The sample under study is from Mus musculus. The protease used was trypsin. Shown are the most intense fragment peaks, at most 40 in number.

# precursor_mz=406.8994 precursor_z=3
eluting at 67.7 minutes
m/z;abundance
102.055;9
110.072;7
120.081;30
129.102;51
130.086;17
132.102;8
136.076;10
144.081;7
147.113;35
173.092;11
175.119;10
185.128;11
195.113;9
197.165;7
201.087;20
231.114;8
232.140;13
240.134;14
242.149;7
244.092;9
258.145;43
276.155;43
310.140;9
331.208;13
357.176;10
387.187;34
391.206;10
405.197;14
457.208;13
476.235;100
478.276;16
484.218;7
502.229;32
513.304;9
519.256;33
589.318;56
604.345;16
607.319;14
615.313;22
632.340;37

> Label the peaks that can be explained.
ion	m/z
y1 +R	175.119
y2 +G	232.140
y3 +V	331.208
y4 +F	478.276
y5 +E	607.319
b5	513.304
a2	129.102
imm. E	102.055
imm. F	120.081

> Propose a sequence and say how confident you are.
VGKEVVEFVGR
Conf.: near certain

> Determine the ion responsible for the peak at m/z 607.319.
The m/z 607.319 peak is y5, meaning the last 5 residues (EFVGR), charge 1+.

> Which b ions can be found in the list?
b5.

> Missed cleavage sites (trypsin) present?
1, C-terminal to K3.